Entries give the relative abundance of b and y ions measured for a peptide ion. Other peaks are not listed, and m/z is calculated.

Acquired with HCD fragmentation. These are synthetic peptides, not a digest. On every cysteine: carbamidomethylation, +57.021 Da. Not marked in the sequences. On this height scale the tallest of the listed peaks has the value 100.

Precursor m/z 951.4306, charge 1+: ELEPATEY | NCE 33
182.081	3	y1
243.134	17	b2
311.124	8	y2
372.177	15	b3
412.171	21	y3
483.209	6	y4
540.266	4	b5
580.261	100	y5
641.314	6	b6
709.304	2	y6
770.357	4	b7

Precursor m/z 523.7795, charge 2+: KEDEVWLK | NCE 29
147.113	73	y1
258.145	5	b2
260.197	39	y2
373.172	7	b3
394.185	3	b6++
446.276	27	y3
502.214	8	b4
545.345	12	y4
601.283	25	b5
674.387	15	y5
787.362	42	b6
789.414	59	y6
900.446	43	b7
918.457	100	y7

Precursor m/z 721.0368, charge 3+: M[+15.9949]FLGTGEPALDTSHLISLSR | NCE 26
295.111	54	b2
408.195	64	b3
462.267	11	y4
507.291	7	y9++
575.351	7	y5
688.435	7	y6
705.391	81	y13++
798.423	47	y15++
825.494	10	y7
848.947	21	y16++
877.458	100	y17++
934.000	56	y18++
1007.534	6	y19++
1013.574	10	y9
1128.601	12	y10
1241.685	7	y11
1409.775	15	y13

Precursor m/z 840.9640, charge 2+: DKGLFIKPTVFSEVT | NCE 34
120.066	27	y1
219.134	66	y2
244.129	46	b2
301.151	29	b3
348.177	3	y3
414.235	53	b4
500.795	3	b9++
504.274	4	y9++
550.329	5	b10++
561.303	52	b5
623.863	6	b11++
634.350	3	y11++
667.379	10	b12++
674.387	100	b6
731.901	26	b13++
781.435	6	b14++
802.482	31	b7
879.446	12	y8
899.535	4	b8
1000.583	7	b9
1007.541	15	y9
1099.651	20	b10
1120.625	8	y10
1246.719	12	b11
1267.693	8	y11
1333.751	6	b12
1462.794	5	b13

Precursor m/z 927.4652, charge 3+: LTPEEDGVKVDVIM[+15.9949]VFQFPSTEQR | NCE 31
175.119	8	y1
215.139	10	b2
303.178	12	y2
359.180	7	y6++
432.220	3	y3
432.714	3	y7++
533.268	4	y4
592.296	1	b11++
620.300	10	y5
641.830	1	b12++
717.353	100	y6
771.890	2	b14++
821.424	2	b15++
841.394	3	b8
864.421	48	y7
992.480	31	y8
1048.546	1	y18++
1139.548	32	y9
1170.581	3	y20++
1183.584	4	b11
1238.616	12	y10
1239.609	8	b22++
1282.652	3	b12
1283.628	4	y22++
1385.652	3	y11
1395.737	2	b13

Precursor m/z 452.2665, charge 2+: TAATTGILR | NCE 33
173.092	61	b2
175.119	11	y1
244.129	10	b3
288.203	4	y2
345.177	1	b4
401.287	3	y3
458.309	25	y4
559.356	37	y5
660.404	50	y6
731.441	100	y7
802.478	12	y8

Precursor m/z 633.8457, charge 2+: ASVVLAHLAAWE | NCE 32
148.060	61	y1
159.076	12	b2
258.145	15	b3
334.140	49	y2
357.213	17	b4
405.177	5	y3
431.761	4	b9++
467.279	3	b10++
470.297	5	b5
476.214	1	y4
541.334	5	b6
589.298	2	y5
678.393	26	b7
726.357	7	y6
791.477	42	b8
797.394	12	y7
862.515	73	b9
910.478	19	y8
933.552	100	b10
1009.547	18	y9
1108.615	3	y10
1119.631	8	b11
1195.647	1	y11

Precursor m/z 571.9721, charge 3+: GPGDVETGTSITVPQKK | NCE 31
147.113	7	y1
155.081	16	b2
212.103	8	b3
250.663	9	y4++
275.208	9	y2
300.197	2	y5++
327.130	19	b4
350.721	4	y6++
403.266	2	y3
407.263	3	y7++
426.198	9	b5
450.779	5	y8++
500.319	100	y4
529.814	4	y10++
555.241	4	b6
580.338	10	y11++
599.388	17	y5
644.859	14	y12++
656.289	3	b7
694.393	9	y13++
700.435	45	y6
713.310	2	b8
751.907	4	y14++
780.417	20	y15++
813.519	7	y7
814.358	2	b9
900.551	9	y8
901.390	7	b10
1001.599	2	y9
1014.474	2	b11
1058.620	4	y10
1115.521	1	b12
1159.668	4	y11
1288.711	1	y12

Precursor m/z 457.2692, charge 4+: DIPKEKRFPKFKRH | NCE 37
156.077	100	y1
229.118	8	b2
294.174	5	y4++
312.178	4	y2
415.256	12	y9+++
440.273	11	y3
458.270	7	y10+++
500.969	26	y11+++
533.319	73	y12+++
558.333	6	y8++
587.341	18	y4
622.380	32	y9++
686.902	62	y10++
715.436	4	y5
750.949	71	y11++
812.489	7	y6
959.557	4	y7